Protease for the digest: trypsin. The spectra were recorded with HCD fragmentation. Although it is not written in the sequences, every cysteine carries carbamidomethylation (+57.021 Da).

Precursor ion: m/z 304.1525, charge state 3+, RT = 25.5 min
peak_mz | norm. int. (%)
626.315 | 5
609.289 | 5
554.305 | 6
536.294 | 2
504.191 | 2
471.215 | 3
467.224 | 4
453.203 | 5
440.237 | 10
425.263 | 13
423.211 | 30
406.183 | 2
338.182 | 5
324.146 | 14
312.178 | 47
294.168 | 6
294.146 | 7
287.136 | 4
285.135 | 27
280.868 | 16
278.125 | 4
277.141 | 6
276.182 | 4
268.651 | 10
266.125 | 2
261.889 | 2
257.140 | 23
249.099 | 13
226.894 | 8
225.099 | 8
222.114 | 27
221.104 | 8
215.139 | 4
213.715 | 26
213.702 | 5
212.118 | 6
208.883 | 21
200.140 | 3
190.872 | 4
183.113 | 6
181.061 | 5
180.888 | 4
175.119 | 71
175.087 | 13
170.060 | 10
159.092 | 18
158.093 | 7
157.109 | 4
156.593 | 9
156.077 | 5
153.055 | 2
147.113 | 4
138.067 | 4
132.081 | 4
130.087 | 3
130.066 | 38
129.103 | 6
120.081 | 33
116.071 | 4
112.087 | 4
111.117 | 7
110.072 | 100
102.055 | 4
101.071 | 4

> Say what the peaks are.
110.072 -> imm. H | 112.087 -> imm. R-17 | 156.593 -> y2^2 | 157.109 -> y1-18 | 158.093 -> y1-17 | 175.119 -> y1 | 221.104 -> b3^2 | 277.141 -> b2-17 | 294.168 -> b2 | 312.178 -> y2

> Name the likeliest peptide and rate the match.
HRM(ox)GTHR
Estimated probability: 85%
Runners-up: n/a